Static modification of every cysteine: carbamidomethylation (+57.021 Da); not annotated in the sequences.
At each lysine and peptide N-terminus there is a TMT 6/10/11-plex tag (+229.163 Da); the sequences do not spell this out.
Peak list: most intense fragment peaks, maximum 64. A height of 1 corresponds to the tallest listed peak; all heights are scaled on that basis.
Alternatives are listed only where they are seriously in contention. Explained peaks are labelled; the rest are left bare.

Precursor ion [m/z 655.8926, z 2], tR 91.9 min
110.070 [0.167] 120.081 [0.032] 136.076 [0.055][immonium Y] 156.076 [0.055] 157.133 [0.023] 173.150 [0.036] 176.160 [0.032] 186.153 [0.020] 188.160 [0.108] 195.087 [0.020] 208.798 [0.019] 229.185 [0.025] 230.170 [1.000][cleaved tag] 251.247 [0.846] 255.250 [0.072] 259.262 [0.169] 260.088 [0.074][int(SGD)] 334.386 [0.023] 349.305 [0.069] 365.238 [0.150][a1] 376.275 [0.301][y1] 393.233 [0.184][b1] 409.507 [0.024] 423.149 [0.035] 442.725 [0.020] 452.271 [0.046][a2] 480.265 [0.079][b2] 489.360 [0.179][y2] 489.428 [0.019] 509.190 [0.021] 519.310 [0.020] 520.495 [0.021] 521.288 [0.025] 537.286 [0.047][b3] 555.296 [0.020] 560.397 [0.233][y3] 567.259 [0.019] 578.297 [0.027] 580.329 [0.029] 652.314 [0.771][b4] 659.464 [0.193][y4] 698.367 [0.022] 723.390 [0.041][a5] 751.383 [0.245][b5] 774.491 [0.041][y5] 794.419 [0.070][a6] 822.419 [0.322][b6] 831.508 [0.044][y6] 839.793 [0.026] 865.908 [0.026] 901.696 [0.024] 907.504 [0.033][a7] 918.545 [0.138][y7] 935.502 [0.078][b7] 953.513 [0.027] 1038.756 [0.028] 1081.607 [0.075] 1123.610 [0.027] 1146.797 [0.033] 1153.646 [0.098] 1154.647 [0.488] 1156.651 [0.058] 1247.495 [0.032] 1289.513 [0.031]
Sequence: YSGDVALK (confidence 0.99)
Calculated mass: 1309.7647 Da
Error: +4.5 ppm
Share of listed intensity explained: 59%
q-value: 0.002
From protein: Vitellogenin domain-containing protein (MGAL_10B068583, A0A8B6DJL7)
Protein positions: 1293-1300
Species: Mytilus galloprovincialis
Stretches of unproven order: none

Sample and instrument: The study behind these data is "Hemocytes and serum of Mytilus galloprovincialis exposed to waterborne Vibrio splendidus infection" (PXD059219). The sample under study is from Mytilus galloprovincialis. The peptides come from proteins digested with trypsin. The spectra were recorded on LTQ Orbitrap Elite.